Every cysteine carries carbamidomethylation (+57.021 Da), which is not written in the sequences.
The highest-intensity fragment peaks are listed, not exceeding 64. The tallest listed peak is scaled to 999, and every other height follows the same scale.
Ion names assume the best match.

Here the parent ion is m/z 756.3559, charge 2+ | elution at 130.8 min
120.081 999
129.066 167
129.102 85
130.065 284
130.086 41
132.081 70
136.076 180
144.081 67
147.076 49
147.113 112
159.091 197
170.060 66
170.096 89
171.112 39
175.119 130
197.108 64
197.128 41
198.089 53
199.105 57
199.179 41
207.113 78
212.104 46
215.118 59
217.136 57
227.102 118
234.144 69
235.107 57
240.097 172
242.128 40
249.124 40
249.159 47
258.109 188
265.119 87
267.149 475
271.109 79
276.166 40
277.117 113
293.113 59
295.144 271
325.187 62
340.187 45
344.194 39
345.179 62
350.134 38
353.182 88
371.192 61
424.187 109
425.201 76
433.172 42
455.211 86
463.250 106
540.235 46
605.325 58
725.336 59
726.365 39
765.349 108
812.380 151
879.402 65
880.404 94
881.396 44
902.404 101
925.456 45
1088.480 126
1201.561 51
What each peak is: 147.113 y1+ +K, 234.144 y2+ +S, 463.250 y4+ +TQ, 812.380 y7+ +SFD, 925.456 y8+ +I, 295.144 b2+ +FF, 424.187 b3+ +E, 129.102 y1-H2O+, 130.086 y1-NH3+, 344.194 y3-H2O+, 345.179 y3-NH3+, 267.149 a2+, 207.113 int(SF-CO), 235.107 int(SF), 249.124 int(FE-CO), 265.119 int(EY-CO), 277.117 int(FE), 293.113 int(EY), 350.134 int(SFD), 120.081 immonium F, 136.076 immonium Y
Sequence: FFEYISFDTQSK (prob. 99%)
PTMs: none; Molecular formula: C72H98N14O22; Calculated mass: 1510.6980 Da; Explained intensity: 48%; Bond coverage: 7 of 11; Organism: Proteus mirabilis; Neutral mass: 1510.697 Da; Order not fixed by the main ion series: S6-D8, T9-Q10

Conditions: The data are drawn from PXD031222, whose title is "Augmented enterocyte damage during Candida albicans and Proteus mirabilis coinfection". The study covers Candida albicans and Proteus mirabilis HI4320. Sample details: strain: HI4320; medium: KBM cell culture medium; treatment: none (unconditioned medium); time: 5 h. Proteins were cut into peptides with trypsin. Instrument of acquisition: Q Exactive HF.